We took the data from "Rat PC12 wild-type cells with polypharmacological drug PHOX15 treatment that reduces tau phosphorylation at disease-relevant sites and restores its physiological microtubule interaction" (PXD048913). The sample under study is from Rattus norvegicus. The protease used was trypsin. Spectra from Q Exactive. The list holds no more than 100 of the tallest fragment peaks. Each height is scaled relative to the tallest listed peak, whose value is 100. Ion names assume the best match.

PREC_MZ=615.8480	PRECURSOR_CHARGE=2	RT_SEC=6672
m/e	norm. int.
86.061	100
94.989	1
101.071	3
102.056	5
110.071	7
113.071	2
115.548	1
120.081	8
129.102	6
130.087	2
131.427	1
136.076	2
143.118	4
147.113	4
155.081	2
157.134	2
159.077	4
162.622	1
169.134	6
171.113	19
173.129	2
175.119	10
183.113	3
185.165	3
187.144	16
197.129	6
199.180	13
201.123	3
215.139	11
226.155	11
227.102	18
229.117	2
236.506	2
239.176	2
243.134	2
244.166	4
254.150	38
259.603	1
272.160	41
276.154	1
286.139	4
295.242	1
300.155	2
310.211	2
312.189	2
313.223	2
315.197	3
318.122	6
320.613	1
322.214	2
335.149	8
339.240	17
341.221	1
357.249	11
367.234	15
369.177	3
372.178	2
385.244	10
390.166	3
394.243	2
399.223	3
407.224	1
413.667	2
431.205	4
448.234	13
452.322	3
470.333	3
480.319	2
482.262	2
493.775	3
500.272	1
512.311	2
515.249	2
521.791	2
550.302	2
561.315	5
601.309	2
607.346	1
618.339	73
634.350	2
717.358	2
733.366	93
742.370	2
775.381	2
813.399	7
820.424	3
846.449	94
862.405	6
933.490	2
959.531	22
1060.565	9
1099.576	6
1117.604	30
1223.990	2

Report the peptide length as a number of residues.
Peptide length = 11 residues.

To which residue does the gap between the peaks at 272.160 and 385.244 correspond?
Observed 113.084, residue mass 113.084, matched to leucine or isoleucine (L/I).

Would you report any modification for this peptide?
Yes. To be listed: carbamidomethylation on C10.

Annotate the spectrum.
143.118 (a2), 159.077 (internal GT), 171.113 (b2), 175.119 (y1), 187.144 (internal TL-CO), 197.129 (internal TL-H2O), 201.123 (internal LD-CO), 215.139 (internal TL), 229.117 (internal LD), 244.166 (a3), 254.150 (b3-H2O), 272.160 (b3), 286.139 (internal LDG), 318.122 (y2-NH3), 335.149 (y2), 357.249 (a4), 367.234 (b4-H2O), 385.244 (b4), 399.223 (internal LLDG), 431.205 (y3-NH3), 448.234 (y3), 480.319 (b5-H2O), 521.791 (y9-H2O²⁺), 550.302 (y10-H2O²⁺), 561.315 (y4), 601.309 (y5-NH3), 618.339 (y5), 733.366 (y6), 846.449 (y7), 959.531 (y8), 1117.604 (y10)

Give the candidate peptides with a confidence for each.
IGTLLDGIIC[+57.0215]R 99%